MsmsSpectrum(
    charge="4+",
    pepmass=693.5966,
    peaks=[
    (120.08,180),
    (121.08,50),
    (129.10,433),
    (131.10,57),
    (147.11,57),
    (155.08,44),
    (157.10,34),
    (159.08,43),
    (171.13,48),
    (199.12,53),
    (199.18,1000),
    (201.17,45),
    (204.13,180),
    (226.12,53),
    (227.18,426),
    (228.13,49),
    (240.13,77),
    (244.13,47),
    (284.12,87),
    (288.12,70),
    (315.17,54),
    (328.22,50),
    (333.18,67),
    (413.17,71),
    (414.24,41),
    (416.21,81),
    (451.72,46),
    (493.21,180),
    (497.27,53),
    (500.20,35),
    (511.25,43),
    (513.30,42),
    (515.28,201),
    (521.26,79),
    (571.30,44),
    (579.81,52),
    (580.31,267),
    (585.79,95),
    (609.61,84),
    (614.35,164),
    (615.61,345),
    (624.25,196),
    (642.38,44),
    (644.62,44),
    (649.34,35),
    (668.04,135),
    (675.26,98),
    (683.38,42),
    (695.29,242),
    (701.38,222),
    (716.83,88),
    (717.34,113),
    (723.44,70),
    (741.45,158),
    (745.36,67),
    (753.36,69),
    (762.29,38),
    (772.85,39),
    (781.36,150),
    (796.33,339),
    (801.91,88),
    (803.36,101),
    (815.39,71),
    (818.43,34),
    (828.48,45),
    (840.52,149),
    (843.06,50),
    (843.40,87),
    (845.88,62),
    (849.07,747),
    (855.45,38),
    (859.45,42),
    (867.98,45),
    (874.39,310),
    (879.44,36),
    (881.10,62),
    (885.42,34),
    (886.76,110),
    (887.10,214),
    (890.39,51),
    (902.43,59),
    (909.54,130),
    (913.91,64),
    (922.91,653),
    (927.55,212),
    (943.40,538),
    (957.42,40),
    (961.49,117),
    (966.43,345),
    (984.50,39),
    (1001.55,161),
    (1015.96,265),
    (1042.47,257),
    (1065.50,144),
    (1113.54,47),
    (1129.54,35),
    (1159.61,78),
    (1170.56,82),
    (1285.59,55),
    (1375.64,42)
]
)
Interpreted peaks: 199.18 (a2), 849.07 (y23(3+)), 922.91 (y16(2+)), 943.40 (y8), 129.10 (y1-H2O), 227.18 (b2), 966.43 (y17(2+)), 615.61 (y16(3+)), 796.33 (y7), 874.39 (y15(2+)), 1015.96 (y18(2+)), 1042.47 (y9), 695.29 (y6), 887.10 (y24(3+) 13C), 927.55 (b9), 624.25 (y5), 493.21 (y4), 120.08 (immonium F), 204.13 (y2), 741.45 (b7), 781.36 (y13(2+)), 840.52 (b8), 1065.50 (y19(2+)), 909.54 (b9-H2O), 717.34 (y12(2+) 13C), 886.76 (y24(3+)), 675.26 (internal PGEEFD), 585.79 (y10(2+)), 716.83 (y12(2+)), 284.12 (internal PGE), 1170.56 (y10), 416.21 (internal TGEK), 815.39 (y22(3+)), 413.17 (internal PGEE), 288.12 (internal TGE), 723.44 (b7-H2O), 753.36 (y20(3+)), 333.18 (y3), 913.91 (y16-H2O(2+)), 845.88 (y14(2+)), 147.11 (y1), 1285.59 (y11), 315.17 (y3-H2O), 328.22 (b3), 244.13 (internal DK), 644.62 (y17(3+)), 155.08 (internal PG), 642.38 (b6), 159.08 (internal TG), 414.24 (internal GEKV), 957.42 (y17-H2O(2+)), 1129.54 (y20(2+))
Potential peptides: {"LLTGEKVVSPGEEFDKVFTAMC(+57.02)EGK": 0.99}
Chemical formula: C122H195N29O40S2
Monoisotopic mass: 2770.3558 Da
From protein: Phenylalanine ammonia-lyase 2 (PAL2, P45724)
Protein positions: 673-697
Organism: Arabidopsis thaliana

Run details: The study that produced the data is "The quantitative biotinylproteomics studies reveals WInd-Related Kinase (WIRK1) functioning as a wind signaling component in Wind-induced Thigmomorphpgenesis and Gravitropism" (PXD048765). Taxon: Arabidopsis thaliana. Arabidopsis transgenic plants expressing TurboID alone or fused to MKK1 or MKK2 were grown with biotin and estradiol, given a short wind treatment, and analysed by proximity-labeling biotinylproteomics with 15N/14N metabolic labeling. The aim was to find proteins near MKK1 and MKK2 in wind force signaling. Conditions of this sample: material: aerial parts; treatment: wind 4 m/s for 5 min; genotype: MKK1-TurboID transgenic. MS used: Orbitrap Fusion Lumos.